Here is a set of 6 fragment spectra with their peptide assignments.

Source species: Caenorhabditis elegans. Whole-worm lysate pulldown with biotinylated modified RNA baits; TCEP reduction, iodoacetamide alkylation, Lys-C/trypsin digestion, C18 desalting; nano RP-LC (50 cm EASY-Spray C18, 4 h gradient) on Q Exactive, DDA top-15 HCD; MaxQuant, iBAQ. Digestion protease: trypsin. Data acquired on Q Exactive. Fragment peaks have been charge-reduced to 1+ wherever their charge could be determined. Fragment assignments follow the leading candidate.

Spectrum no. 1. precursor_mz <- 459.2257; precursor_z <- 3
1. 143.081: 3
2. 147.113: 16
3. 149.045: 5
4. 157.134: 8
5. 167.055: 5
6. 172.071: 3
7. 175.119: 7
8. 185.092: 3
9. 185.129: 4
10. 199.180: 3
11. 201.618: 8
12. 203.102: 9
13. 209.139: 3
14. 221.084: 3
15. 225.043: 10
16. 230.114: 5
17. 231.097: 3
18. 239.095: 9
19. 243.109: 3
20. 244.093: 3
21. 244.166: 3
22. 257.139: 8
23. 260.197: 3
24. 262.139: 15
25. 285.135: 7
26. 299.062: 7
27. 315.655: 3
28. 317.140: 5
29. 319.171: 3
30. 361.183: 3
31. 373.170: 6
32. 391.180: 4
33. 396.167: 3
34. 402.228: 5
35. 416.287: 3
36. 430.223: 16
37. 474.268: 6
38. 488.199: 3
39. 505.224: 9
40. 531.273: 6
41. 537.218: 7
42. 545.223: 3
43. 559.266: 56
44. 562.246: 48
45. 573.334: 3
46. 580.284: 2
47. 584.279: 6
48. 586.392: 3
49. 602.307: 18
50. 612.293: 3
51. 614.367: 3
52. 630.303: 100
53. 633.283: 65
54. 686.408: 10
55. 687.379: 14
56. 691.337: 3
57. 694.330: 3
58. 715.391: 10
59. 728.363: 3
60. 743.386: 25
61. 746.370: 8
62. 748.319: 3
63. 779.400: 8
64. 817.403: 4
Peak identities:
147.113: y1+
157.134: internal AL-CO
172.071: internal GN
185.129: internal AL
243.109: internal AGN
244.093: internal NE
262.139: y2+
315.655: b5++
317.140: b2+
373.170: y3-H2O+
391.180: y3+
402.228: a3+
430.223: b3+
488.199: y4-NH3+
505.224: y4+
531.273: a4+
545.223: y5-NH3+
559.266: b4+
562.246: y5+
602.307: a5+
612.293: b5-H2O+
630.303: b5+
633.283: y6+
715.391: a6+
728.363: y7-H2O+
743.386: b6+
746.370: y7+
817.403: y8+
Matches:
* RC(cam)IEALAGNEDK: 99%
Matched intensity: 71%
Order taken from the database: R1-C2

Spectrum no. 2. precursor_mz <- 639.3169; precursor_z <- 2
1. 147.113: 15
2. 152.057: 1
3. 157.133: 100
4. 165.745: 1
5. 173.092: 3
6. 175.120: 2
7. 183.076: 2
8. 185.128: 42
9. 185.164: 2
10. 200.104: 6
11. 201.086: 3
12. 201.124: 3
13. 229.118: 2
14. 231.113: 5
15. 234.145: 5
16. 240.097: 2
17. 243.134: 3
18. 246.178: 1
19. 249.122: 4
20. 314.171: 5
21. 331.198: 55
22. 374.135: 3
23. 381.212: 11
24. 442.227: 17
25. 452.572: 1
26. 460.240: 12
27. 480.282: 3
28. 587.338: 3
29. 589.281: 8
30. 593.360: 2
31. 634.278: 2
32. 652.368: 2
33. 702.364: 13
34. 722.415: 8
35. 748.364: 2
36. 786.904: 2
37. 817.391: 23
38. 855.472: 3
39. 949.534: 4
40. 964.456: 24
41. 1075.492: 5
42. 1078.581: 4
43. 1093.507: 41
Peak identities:
147.113: y1+
157.133: a2+
185.128: b2+
201.124: internal DL-CO
229.118: internal DL
234.145: y2+
243.134: internal IE
314.171: b3+
331.198: y3+
442.227: y4-H2O+
460.240: y4+
589.281: y5+
702.364: y6+
817.391: y7+
964.456: y8+
1075.492: y9-H2O+
1093.507: y9+
Matches:
* AIEFDLEEPSK: 99%
Matched intensity: 82%
Protein's organism: Caenorhabditis elegans
Order taken from the database: A1-I2

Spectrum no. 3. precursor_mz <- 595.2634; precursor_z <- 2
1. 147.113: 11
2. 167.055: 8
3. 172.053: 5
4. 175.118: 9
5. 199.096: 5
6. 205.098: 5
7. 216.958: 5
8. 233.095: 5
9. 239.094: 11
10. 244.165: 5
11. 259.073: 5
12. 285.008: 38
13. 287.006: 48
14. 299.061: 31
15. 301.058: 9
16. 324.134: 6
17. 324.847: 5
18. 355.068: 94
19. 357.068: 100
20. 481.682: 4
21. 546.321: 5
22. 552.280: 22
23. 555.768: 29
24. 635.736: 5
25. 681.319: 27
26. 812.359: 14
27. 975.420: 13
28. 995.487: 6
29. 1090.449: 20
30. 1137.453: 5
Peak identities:
175.118: y1+
552.280: y4+
681.319: y5+
812.359: y6+
975.420: y7+
1090.449: y8+
Matches:
* VDYMEFTER: 99%
Matched intensity: 19%
Order taken from the database: F6-E8

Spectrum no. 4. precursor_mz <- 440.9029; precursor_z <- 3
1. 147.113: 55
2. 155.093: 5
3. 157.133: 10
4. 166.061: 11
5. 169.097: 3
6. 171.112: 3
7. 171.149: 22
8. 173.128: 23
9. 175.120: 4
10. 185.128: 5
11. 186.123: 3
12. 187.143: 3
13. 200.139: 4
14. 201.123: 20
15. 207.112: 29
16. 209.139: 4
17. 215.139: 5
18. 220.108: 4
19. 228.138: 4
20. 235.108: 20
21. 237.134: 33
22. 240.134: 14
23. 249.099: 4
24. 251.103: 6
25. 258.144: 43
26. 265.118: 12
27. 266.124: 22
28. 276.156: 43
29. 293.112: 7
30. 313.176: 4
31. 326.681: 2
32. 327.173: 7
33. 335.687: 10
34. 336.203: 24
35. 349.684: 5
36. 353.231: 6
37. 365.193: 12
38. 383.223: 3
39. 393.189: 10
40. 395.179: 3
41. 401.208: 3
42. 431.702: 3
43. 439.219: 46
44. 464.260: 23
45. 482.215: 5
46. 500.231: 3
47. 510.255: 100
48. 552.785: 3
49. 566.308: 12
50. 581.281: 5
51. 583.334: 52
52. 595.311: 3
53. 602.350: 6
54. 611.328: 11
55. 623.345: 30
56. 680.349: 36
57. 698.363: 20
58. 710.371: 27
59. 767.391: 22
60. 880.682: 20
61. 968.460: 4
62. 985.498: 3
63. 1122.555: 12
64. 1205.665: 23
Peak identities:
147.113: y1+
157.133: internal LA-CO
171.149: a2+
173.128: internal SL-CO
185.128: internal LA
201.123: internal SL
207.112: internal FS-CO
209.139: internal VH-CO
235.108: internal FS
237.134: internal VH
258.144: y2-H2O+
265.118: internal YE-CO
266.124: internal HQ
276.156: y2+
293.112: internal YE
336.203: b3+
349.684: b6++
365.193: internal VHQ
439.219: y3+
464.260: b4+
510.255: y4+
583.334: a5+
611.328: b5+
623.345: y5+
680.349: b6-H2O+
698.363: b6+
710.371: y6+
985.498: y8+
1122.555: y9+
Matches:
* VVHQFSLAYEK: 99%
Matched intensity: 77%
Protein's organism: Caenorhabditis elegans
Order taken from the database: none

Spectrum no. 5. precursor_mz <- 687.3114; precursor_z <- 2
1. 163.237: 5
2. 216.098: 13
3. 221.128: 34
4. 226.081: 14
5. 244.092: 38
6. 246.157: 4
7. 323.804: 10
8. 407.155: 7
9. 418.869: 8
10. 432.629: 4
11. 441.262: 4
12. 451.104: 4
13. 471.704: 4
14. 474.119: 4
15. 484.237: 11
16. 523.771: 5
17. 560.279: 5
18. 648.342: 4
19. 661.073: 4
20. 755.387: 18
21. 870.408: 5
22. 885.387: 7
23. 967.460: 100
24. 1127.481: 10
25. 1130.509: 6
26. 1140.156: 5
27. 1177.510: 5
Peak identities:
216.098: a2+
226.081: b2-H2O+
244.092: b2+
407.155: b3+
484.237: y8++
755.387: y6+
870.408: y7+
967.460: y8+
Matches:
* NEYPDYNFVGR: 90%
Matched intensity: 61%
Protein's organism: Caenorhabditis elegans
Order taken from the database: N1-E2, Y6-R11

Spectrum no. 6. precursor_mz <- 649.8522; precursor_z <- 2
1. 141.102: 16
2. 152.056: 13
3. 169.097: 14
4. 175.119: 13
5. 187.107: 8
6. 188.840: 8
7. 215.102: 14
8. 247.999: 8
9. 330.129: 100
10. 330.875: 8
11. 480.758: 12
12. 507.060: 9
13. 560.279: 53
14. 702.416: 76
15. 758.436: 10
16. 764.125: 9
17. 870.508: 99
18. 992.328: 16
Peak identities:
141.102: internal PA-CO
169.097: internal PA
187.107: a2+
215.102: b2+
330.129: b3+
702.416: y6+
870.508: y8+
Matches:
* VDDVPAPPLTFK: 90%
Matched intensity: 67%
Protein's organism: Caenorhabditis elegans
Order taken from the database: V1-D2, P5-A6, P7-K12